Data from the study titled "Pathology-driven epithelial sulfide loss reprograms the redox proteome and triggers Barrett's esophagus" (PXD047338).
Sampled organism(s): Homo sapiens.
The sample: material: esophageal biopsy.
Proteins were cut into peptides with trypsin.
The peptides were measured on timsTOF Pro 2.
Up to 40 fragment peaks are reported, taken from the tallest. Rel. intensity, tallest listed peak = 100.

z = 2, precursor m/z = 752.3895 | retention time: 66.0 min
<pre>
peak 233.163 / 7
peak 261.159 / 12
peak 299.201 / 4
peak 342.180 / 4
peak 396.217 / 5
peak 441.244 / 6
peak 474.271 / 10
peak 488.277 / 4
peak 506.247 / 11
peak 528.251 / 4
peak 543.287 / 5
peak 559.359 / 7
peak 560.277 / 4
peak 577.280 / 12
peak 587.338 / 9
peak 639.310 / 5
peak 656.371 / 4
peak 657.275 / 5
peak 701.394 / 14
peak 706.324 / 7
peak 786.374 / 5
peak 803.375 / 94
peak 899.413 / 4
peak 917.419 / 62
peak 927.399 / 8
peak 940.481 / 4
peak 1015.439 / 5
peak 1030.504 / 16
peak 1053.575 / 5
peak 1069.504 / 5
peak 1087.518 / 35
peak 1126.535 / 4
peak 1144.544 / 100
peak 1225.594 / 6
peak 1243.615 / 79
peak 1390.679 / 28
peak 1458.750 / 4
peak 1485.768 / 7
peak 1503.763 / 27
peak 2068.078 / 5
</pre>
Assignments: 506.25 is y4, 577.28 is y5, 706.32 is y6, 803.38 is y7, 917.42 is y8, 1030.50 is y9, 1087.52 is y10, 1144.54 is y11, 1243.62 is y12, 1390.68 is y13, 261.16 is b2, 474.27 is b5, 701.39 is b7, 899.41 is y8-H2O, 1069.50 is y10-H2O, 1126.54 is y11-H2O, 1225.59 is y12-H2O, 233.16 is a2, 1503.76 is parent, 657.28 is internal-PEATEE
Possible identities:
#1 IFVGGLNPEATEEK (confidence 0.99)
Chemical formula: C67H106N16O23; Monoisotopic mass: 1502.7617 Da; Precursor error: +1.8 ppm; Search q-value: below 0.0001